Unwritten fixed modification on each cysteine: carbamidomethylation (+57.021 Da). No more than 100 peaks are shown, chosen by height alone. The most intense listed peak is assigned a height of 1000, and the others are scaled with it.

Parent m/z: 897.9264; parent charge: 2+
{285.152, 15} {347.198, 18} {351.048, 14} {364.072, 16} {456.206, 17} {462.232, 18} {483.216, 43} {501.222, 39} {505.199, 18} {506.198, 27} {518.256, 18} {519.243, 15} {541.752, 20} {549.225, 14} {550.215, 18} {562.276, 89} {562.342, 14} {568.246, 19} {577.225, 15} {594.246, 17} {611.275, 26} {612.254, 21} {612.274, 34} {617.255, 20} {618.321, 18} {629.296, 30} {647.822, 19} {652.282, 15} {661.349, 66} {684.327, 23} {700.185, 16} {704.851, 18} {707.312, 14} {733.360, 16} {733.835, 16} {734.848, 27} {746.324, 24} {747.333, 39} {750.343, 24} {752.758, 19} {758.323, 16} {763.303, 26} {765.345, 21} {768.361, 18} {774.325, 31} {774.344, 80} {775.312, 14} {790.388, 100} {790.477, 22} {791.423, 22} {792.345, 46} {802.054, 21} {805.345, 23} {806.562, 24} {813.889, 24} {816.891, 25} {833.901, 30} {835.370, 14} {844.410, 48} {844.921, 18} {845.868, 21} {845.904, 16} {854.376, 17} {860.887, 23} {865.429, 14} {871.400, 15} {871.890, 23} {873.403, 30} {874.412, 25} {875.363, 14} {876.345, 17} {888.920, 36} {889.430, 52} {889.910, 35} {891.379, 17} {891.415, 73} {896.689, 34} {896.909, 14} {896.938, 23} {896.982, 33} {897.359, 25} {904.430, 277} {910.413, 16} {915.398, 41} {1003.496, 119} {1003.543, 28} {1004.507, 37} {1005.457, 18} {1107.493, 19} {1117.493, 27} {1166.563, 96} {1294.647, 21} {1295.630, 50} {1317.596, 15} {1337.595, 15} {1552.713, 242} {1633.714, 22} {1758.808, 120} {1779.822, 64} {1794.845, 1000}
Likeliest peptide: EISGNQYVNEVTNAEK
Posterior probability: 0.99
Modifications: none | Backbone bonds with an ion: 9 of 15 | Protein match: Phosducin-like protein 2 (Pdcl2, Q78Y63) | Protein's organism: Mus musculus | Stretches of unproven order: E1-I2, S3-N5, T12-N13, A14-K16
Peak assignments: 1794.845 precursor | 904.430 y8 | 1552.713 y14 | 1003.496 y9 | 790.388 y7 | 1166.563 y10 | 562.276 y5 | 774.344 b7-H2O | 891.415 b8 | 661.349 y6 | 792.345 b7 | 483.216 b5-H2O | 501.222 b5 | 1004.507 y9 13C | 888.920 precursor-H2O²⁺ | 629.296 b6 | 873.403 b8-H2O | 1117.493 b10-NH3 | 611.275 b6-H2O | 874.412 b8-H2O 13C | 612.254 b6-NH3 | 647.822 y11²⁺ | 768.361 y14-NH3²⁺ | 347.198 y3 | 1005.457 b9 | 1317.596 b12-NH3 | 775.312 b7-NH3

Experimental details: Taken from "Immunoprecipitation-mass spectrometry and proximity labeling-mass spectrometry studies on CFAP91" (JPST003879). Taxonomy: Mus musculus. The sample: method: nanoLC-MS/MS, timsTOF Pro. For digestion, trypsin was used.